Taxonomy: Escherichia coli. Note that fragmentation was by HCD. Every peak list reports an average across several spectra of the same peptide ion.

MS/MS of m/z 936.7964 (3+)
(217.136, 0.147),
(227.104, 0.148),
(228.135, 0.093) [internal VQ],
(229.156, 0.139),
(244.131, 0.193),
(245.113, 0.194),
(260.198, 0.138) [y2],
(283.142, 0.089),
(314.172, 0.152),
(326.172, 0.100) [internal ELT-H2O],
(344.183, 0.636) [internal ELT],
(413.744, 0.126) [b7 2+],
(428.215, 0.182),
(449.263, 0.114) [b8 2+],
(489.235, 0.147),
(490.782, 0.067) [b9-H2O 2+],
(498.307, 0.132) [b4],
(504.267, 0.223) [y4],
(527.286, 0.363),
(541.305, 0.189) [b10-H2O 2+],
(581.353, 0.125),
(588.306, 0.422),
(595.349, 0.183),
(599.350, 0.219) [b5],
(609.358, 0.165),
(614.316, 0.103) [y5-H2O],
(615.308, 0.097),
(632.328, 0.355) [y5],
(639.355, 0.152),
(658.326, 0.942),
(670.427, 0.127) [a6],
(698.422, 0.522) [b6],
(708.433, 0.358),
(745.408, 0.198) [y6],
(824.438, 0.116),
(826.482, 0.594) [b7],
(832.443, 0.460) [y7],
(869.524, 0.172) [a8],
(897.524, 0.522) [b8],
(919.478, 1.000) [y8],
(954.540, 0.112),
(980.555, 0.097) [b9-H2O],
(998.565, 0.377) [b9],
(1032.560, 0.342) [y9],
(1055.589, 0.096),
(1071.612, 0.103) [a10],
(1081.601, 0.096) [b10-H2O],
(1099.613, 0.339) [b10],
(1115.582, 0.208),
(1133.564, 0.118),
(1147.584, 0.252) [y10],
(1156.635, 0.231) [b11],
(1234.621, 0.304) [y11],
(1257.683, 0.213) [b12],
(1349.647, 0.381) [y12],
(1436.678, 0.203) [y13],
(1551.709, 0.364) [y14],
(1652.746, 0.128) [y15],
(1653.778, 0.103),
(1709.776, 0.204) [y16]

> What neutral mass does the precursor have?
First m/z − 1.00728, then × 3: 2807.367 Da.

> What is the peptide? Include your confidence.
VRELTVQATTGTN(+0.98)SDSDLSSIQDEIK, probability 99%

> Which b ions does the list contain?
b4, b5, b6, b7, b8, b9, b10, b11 and b12.

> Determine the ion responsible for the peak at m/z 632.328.
m/z 632.328 is due to y5, that is, the last 5 residues (QDEIK), charge 1+.